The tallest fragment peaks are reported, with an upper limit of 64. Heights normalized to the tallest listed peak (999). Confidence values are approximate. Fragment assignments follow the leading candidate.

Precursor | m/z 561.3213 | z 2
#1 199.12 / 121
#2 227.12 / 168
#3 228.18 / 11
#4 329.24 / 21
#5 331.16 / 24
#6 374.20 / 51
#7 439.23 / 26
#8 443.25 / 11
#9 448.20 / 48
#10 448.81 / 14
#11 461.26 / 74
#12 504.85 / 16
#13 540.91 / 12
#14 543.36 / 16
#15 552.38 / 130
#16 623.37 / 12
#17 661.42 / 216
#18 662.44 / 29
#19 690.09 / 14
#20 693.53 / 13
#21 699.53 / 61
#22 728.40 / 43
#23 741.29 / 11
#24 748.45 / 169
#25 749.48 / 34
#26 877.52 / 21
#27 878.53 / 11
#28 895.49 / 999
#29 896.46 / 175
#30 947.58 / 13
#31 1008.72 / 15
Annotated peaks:
895.49  y7
661.42  y5
896.46  y7 isotope
748.45  y6
227.12  b2
552.38  precursor-H2O^2+
199.12  a2
461.26  b4
374.20  b3
448.20  y7^2+
749.48  y6 isotope
662.44  y5 isotope
439.23  y7-H2O^2+
331.16  y5^2+
877.52  y7-H2O
947.58  b8
443.25  b4-H2O
Best hit: IIFSPEFLR [probable, 90%] / LLFSPEFLR [outside chance, 5%]
PTMs: none
Chemical formula: C55H84N12O13
Theoretical neutral mass: 1120.6281 Da
Precursor error: -0.0 ppm
Bond coverage: 4 of 8
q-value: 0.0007
Residues whose order the peaks leave open: P5-L8

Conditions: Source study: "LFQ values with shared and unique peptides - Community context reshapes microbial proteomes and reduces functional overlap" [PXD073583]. Recorded for this sample: medium: YCFA medium. Digestion of the proteins employed trypsin. Fragmentation mode: CID. Expect fragment mass errors of up to 0.5 m/z.